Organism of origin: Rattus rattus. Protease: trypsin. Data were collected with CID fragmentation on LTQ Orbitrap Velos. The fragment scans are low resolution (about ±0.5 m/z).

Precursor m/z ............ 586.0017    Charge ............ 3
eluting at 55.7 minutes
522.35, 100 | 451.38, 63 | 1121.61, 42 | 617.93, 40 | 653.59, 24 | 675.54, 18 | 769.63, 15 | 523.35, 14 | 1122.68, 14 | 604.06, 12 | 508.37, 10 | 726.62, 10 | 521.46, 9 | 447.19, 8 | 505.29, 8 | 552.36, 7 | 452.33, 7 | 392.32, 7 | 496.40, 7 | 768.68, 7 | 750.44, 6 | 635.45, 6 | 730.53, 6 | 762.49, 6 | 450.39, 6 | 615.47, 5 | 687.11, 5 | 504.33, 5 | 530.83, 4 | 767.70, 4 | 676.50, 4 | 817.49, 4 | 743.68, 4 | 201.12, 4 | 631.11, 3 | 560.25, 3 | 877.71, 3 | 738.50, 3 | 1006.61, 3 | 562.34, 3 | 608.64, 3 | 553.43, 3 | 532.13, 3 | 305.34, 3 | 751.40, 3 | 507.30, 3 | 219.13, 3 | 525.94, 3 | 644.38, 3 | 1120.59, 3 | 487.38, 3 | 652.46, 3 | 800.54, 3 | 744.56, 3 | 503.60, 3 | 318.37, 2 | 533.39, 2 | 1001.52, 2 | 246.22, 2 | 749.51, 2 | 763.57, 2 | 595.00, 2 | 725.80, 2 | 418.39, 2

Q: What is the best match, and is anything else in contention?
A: (+304.21)-SLGLSDEDIAK(+304.21) 99%

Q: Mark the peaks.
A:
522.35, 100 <y2> | 451.38, 63 <y1> | 1121.61, 42 <b8> | 617.93, 40 <b9++> | 653.59, 24 <b10++> | 675.54, 18 <b4> | 769.63, 15 <?> | 523.35, 14 <y2 isotope> | 1122.68, 14 <b8 isotope> | 604.06, 12 <?> | 508.37, 10 <?> | 726.62, 10 <?> | 521.46, 9 <?> | 447.19, 8 <?> | 505.29, 8 <?> | 552.36, 7 <?> | 452.33, 7 <y1 isotope> | 392.32, 7 <b1> | 496.40, 7 <?> | 768.68, 7 <?> | 750.44, 6 <y4> | 635.45, 6 <y3> | 730.53, 6 <?> | 762.49, 6 <b5> | 450.39, 6 <?> | 615.47, 5 <?> | 687.11, 5 <?> | 504.33, 5 <?> | 530.83, 4 <?> | 767.70, 4 <?> | 676.50, 4 <b4 isotope> | 817.49, 4 <?> | 743.68, 4 <?> | 201.12, 4 <?> | 631.11, 3 <?> | 560.25, 3 <?> | 877.71, 3 <?> | 738.50, 3 <?> | 1006.61, 3 <b7> | 562.34, 3 <b3> | 608.64, 3 <?> | 553.43, 3 <?> | 532.13, 3 <?> | 305.34, 3 <?> | 751.40, 3 <y4 isotope> | 507.30, 3 <?> | 219.13, 3 <?> | 525.94, 3 <?> | 644.38, 3 <?> | 1120.59, 3 <?> | 487.38, 3 <b2-H2O> | 652.46, 3 <?> | 800.54, 3 <?> | 744.56, 3 <?> | 503.60, 3 <?> | 318.37, 2 <?> | 533.39, 2 <?> | 1001.52, 2 <?> | 246.22, 2 <?> | 749.51, 2 <?> | 763.57, 2 <b5 isotope> | 595.00, 2 <?> | 725.80, 2 <?> | 418.39, 2 <?>

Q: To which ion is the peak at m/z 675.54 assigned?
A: Peak m/z 675.54 -> b4: the first 4 residues (SLGL), charge 1+.

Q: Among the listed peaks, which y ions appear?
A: y1, y2, y3 and y4.

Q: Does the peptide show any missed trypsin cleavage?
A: No site was missed.